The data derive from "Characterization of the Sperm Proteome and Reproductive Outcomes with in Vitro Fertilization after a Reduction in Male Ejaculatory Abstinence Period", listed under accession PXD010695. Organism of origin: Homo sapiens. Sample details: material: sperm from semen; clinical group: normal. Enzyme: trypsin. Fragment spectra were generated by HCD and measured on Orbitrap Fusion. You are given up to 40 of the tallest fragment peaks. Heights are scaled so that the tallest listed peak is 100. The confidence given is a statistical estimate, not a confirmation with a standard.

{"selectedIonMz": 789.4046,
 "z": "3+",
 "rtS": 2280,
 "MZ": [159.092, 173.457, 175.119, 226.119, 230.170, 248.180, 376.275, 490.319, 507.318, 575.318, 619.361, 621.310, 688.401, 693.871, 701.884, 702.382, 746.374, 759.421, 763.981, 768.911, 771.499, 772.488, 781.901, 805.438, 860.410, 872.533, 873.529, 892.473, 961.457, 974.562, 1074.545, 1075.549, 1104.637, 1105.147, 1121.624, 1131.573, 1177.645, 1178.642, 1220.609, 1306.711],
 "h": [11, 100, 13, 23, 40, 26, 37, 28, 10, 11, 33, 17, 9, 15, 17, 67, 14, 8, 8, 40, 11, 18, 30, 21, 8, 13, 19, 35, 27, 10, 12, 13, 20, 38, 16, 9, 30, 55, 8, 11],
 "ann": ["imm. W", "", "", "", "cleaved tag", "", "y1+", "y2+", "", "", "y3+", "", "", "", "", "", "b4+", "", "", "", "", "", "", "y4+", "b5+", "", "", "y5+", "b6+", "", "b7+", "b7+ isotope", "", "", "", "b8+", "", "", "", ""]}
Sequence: [TMT6plex]-WNTDNTLGTEISWENK[TMT6plex] [99%]
PTMs: a TMT 6/10/11-plex tag on the N-terminus and a TMT 6/10/11-plex tag on K16
Protein's organism: Homo sapiens
Neutral mass: 2365.192 Da